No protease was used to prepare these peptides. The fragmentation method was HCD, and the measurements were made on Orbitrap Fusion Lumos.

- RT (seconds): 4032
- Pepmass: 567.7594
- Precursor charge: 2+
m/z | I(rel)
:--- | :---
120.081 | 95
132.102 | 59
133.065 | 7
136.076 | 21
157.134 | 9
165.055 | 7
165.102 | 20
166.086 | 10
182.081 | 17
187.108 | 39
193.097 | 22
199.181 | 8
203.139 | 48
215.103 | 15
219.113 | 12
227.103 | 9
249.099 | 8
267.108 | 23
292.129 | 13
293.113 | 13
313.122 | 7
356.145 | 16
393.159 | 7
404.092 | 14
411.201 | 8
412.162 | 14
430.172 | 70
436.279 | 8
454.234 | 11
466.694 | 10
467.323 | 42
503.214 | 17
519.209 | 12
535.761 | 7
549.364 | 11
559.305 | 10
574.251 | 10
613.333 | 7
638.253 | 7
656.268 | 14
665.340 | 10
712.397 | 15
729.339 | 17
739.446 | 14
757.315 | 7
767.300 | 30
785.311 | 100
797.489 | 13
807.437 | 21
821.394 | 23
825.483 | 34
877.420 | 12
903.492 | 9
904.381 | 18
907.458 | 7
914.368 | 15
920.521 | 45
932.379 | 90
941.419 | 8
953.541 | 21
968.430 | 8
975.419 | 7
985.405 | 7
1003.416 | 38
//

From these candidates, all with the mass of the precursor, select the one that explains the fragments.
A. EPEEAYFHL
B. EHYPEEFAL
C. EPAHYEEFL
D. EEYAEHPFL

B, that is, EHYPEEFAL. Count of matched b and y ions: 4 for A, 10 for B, 3 for C and 2 for D.

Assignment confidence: 99%
Peaks accounted for:
120.081	F immonium
132.102	y(1)
136.076	Y immonium
203.139	y(2)
219.113	int FA
227.103	int PE
249.099	b(2)-H2O
267.108	b(2)
356.145	int PEE
393.159	b(6)^2
412.162	b(3)-H2O
430.172	b(3)
466.694	b(7)^2
503.214	int PEEF
519.209	int YPEE
574.251	int PEEFA
638.253	b(5)-H2O
656.268	b(5)
757.315	a(6)
767.300	b(6)-H2O
785.311	b(6)
904.381	a(7)
914.368	b(7)-H2O
932.379	b(7)
975.419	a(8)
985.405	b(8)-H2O
1003.416	b(8)